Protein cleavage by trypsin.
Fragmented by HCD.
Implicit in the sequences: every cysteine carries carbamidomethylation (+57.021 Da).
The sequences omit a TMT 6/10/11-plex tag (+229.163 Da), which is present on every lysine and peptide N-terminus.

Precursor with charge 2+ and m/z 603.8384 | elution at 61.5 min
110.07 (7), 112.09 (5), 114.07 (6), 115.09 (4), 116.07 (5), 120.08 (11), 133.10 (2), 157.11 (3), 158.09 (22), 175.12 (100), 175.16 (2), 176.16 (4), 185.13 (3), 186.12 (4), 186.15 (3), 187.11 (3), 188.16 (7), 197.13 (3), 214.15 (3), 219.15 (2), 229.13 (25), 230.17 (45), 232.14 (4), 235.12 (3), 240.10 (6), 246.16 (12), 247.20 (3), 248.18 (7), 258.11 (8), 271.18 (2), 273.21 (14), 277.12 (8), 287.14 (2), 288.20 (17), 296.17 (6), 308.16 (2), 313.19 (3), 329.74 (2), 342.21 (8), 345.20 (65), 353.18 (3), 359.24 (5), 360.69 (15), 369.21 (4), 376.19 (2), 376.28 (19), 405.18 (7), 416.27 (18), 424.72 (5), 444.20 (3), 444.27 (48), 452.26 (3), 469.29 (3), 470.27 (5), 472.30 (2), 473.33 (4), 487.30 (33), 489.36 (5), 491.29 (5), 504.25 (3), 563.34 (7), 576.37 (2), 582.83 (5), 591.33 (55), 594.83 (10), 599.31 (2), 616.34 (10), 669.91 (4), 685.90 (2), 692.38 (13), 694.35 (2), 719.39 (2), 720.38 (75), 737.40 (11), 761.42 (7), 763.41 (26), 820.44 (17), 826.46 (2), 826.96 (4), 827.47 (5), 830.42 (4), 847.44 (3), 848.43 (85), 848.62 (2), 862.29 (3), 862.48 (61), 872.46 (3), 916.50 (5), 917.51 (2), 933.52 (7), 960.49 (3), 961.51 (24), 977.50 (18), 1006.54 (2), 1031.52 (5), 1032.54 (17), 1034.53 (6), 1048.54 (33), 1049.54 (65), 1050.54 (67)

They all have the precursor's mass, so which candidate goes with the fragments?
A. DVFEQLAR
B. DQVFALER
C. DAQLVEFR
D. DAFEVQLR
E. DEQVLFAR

A = DVFEQLAR.

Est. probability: 99%
Identified fragments:
ion	m/z
y1	175.12
b5	848.43
b4	720.38
b1	345.20
y7	862.48
b3	591.33
b2	444.27
cleaved tag	230.17
y4	487.30
y6	763.41
y2-NH3	229.13
b6	961.51
y1-NH3	158.09
a2	416.27
a5	820.44
a4	692.38
y2	246.16
immonium F	120.08
parent-H2O 2+	594.83
y5	616.34
internal-EQ	258.11
y3-NH3	342.21
internal-FE	277.12
internal-FEQ	405.18
a6	933.52
a3	563.34
internal-EQ-H2O	240.10
y4-NH3	470.27
immonium R-NH3	112.09
y3	359.24
b5-H2O	830.42
internal-LA	185.13
y4-H2O	469.29
internal-VFEQ	504.25
internal-QLA	313.19
y1-H2O	157.11
y5-NH3	599.31
internal-VFE	376.19